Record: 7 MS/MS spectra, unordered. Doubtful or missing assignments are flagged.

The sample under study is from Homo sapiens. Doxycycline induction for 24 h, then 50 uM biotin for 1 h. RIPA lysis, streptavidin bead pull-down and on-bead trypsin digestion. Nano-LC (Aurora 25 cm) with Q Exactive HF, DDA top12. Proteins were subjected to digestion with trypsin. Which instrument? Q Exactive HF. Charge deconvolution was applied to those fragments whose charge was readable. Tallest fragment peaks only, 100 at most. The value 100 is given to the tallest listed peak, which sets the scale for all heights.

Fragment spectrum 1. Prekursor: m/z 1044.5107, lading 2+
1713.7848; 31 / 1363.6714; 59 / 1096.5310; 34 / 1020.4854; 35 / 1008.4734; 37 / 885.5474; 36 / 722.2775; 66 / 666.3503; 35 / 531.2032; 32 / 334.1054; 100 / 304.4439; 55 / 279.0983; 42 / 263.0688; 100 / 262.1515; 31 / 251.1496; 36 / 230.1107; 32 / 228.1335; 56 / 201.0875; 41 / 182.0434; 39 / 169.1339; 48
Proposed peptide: VQFM[Oxidation]MTNKLDTAMWLSR 0.15; or VQFMM[Oxidation]TNKLDTAMWLSR 0.15; or VQFMMTNKLDTAM[Oxidation]WLSR 0.10; or something unlisted 0.60
Too few site-determining ions to place the modification firmly.
Assignments for the leading candidate: b2 228.13; y2 262.15; b14 1713.78

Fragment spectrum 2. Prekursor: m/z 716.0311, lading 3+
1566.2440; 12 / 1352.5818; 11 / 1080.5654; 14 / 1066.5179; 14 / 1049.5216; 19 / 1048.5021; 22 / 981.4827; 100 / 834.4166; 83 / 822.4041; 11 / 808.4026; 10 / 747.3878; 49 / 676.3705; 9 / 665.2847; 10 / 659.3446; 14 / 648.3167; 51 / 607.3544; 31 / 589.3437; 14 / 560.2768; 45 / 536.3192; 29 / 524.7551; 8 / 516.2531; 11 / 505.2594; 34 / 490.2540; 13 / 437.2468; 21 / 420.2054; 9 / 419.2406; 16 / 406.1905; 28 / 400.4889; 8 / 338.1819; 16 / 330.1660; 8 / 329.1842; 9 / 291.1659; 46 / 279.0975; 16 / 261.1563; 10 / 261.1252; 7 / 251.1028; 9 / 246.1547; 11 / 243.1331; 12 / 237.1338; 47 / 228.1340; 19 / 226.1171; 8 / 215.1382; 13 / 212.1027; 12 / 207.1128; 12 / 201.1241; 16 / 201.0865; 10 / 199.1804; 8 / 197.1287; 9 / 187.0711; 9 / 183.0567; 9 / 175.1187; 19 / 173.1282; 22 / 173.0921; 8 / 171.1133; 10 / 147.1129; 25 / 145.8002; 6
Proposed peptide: VHTVVASNNGSVFSVE[Methyl]VDGSK 0.90
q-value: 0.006 | Organism: Homo sapiens
Assignments: y1 147.11; internal VA 171.11; internal TV-CO 173.13; internal TV 201.12; internal VE[Methyl]-CO 215.14; b2 237.13; internal VE[Methyl] 243.13; y3 291.17; internal SVE[Methyl] 330.17; b3 338.18; y4 406.19; b4-H2O 419.24; b4 437.25; b10^2+ 490.25; y5 505.26; b11-H2O^2+ 524.76; b5 536.32; b6-H2O 589.34; b6 607.35; y6 648.32; b7-H2O 676.37; y7 747.39; y8 834.42; y9 981.48; b11-H2O 1048.50; b11 1066.52; y10 1080.57

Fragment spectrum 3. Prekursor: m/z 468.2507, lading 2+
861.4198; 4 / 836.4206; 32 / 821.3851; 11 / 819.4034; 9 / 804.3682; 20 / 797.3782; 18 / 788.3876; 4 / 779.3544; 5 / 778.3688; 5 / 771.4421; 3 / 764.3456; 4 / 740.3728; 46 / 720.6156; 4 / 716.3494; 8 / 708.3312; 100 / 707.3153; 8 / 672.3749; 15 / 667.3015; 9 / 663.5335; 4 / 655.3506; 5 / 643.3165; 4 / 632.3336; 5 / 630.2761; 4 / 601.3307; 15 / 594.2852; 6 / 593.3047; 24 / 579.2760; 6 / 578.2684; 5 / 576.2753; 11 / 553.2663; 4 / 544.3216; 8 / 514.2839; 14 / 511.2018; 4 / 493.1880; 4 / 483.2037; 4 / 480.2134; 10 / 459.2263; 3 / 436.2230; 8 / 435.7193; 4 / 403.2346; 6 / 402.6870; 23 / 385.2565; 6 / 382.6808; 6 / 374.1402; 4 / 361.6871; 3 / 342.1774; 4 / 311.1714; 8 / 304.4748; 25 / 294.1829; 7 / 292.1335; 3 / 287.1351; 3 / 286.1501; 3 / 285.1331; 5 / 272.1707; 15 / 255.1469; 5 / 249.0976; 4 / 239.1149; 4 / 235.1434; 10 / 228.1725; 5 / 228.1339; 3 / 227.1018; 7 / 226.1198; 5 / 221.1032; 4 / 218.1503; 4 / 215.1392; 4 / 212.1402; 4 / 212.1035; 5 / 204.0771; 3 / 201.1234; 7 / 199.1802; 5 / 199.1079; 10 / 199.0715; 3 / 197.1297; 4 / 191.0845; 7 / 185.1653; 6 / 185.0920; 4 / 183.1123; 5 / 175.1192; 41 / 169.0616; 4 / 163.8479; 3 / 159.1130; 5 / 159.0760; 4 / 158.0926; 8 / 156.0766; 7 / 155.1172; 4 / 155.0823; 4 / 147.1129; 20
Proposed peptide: VKDW[Trp->Kynurenin]VER 0.90
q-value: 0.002 | Organism: Homo sapiens
Assignments: y1-NH3 158.09; y1 175.12; b2 228.17; y2-H2O 286.15; y2-NH3 287.14; y3 403.23; y4-NH3 576.28; y4 593.30; b5 632.33; y5 708.33; y6-NH3 819.40; y6 836.42

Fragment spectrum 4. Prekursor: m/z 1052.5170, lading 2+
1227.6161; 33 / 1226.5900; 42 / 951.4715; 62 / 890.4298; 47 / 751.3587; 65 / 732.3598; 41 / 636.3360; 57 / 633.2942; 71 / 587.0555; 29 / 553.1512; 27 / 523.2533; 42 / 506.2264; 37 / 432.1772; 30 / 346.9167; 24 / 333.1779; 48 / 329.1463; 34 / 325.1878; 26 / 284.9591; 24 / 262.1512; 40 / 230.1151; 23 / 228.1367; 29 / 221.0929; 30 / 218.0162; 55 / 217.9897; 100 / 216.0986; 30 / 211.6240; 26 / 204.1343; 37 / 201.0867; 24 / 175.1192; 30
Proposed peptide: YGINTTDIFQTVDLW[Trp->Kynurenin]EGK 0.40; or something unlisted 0.60
Assignments: y2 204.13; internal NT 216.10; b2 221.09; internal IN 228.14; internal QT 230.12; y3 333.18; y4-NH3 506.23; y4 523.25; b6-NH3 633.29; y5 636.34; y6 751.36; y8 951.47; y10 1226.59

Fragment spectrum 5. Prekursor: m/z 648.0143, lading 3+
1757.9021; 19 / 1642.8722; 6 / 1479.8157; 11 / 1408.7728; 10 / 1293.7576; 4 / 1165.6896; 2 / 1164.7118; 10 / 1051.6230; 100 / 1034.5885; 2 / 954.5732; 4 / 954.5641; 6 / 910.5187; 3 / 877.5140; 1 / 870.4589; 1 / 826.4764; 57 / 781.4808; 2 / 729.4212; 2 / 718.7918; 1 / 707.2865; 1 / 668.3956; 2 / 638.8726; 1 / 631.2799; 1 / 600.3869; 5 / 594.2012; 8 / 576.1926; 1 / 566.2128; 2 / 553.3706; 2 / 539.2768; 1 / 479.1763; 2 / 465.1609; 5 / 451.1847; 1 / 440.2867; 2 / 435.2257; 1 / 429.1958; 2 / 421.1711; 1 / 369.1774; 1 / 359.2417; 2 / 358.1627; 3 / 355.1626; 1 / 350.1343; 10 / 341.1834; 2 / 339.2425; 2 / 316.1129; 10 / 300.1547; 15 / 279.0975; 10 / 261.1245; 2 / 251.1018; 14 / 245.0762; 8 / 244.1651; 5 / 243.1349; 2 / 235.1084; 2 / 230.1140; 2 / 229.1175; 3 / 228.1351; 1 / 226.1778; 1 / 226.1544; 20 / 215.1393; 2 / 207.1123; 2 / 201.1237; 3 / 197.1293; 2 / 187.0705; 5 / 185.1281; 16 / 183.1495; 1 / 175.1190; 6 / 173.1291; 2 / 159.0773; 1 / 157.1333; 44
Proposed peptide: ALDYADELPKPEQLAIR 0.99
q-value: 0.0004 | Organism: Homo sapiens
Assignments: a2 157.13; internal AD-CO 159.08; y1 175.12; b2 185.13; internal AD 187.07; internal LD-CO 201.12; internal YA-CO 207.11; internal EL-CO 215.14; internal PK 226.15; internal LD 229.12; internal YA 235.11; internal EL 243.13; internal DE 245.08; internal DY-CO 251.10; internal DY 279.10; b3 300.15; internal ADE 316.11; internal DYA 350.13; internal PEQ 355.16; internal DEL 358.16; y3 359.24; internal ADEL 429.20; internal DYAD 465.16; internal YADE 479.18; y5 600.39; b6-H2O 631.28; y11-NH3^2+ 638.87; y6 729.42; y7 826.48; y15-H2O^2+ 870.46; y8 954.57; y9-NH3 1034.59; y9 1051.62; y10 1164.71; y11 1293.76; y12 1408.77; y13 1479.82; y14 1642.87; y15 1757.90

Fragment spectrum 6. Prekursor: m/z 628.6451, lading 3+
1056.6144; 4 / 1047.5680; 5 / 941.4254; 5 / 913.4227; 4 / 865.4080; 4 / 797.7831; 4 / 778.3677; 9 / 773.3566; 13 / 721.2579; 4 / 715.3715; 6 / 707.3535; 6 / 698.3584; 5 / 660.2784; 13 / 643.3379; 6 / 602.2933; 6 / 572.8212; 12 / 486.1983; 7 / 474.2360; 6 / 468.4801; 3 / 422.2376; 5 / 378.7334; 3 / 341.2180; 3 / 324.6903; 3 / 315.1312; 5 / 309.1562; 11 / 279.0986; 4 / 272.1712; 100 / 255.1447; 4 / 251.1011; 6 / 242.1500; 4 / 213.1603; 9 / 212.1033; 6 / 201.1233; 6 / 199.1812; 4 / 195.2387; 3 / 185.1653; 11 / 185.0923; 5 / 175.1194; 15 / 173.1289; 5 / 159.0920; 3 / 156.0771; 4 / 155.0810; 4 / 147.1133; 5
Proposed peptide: VIQPGYGVQ[Deamidated]YDYLDPR 0.60; or VIQPGYGVQYDYLDPR with an M+1 precursor 0.10; or something unlisted 0.30
Either deamidation, or the instrument picked a heavier isotope.
Assignments for the leading candidate: internal PG 155.08; y1 175.12; a2 185.17; b2 213.16; internal IQ 242.15; internal YD-CO 251.10; y2-NH3 255.14; y2 272.17; internal YD 279.10; b3 341.22; internal PGYGV 474.24; b7-NH3 698.36; b7 715.37; y6 778.37; y7 941.43

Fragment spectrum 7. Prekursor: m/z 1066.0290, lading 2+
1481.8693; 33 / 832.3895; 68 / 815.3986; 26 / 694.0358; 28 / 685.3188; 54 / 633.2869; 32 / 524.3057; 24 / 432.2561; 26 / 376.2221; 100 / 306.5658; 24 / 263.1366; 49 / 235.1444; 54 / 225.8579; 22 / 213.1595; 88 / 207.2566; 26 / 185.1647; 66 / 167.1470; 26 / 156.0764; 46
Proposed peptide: LVYVFSQDFTVFGGSLSGAH 0.90
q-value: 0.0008 | Organism: Homo sapiens
Assignments: y1 156.08; a2 185.16; b2 213.16; internal VY-CO 235.14; internal VY 263.14; b3 376.22; y8 685.32; y9 832.39